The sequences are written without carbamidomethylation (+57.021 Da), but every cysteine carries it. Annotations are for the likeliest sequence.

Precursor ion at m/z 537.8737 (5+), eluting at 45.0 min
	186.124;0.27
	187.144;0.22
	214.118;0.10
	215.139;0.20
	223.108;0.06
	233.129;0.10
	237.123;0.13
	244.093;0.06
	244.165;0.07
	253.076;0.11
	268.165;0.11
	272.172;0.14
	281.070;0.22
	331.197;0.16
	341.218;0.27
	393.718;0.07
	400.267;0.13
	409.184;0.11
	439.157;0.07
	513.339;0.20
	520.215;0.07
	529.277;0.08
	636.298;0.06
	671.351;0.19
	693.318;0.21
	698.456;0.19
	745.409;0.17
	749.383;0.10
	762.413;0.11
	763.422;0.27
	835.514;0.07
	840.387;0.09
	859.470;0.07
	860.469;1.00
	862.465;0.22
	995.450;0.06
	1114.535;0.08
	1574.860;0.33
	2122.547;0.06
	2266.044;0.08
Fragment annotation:
513.34 → y5
698.46 → y7
835.51 → y8
693.32 → b6
840.39 → b7
341.22 → y7-NH3++
237.12 → a2
Best match: TYKGQDFPGIADQENWHGKPLGVK
How sure: possible
Other candidates: nothing close
Observed mass: 2684.332 Da

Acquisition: The sample derives from Schistosoma mansoni. Sample conditions: material: esophageal fragment; time: adult, 45 days after mouse infection. For digestion, trypsin was used.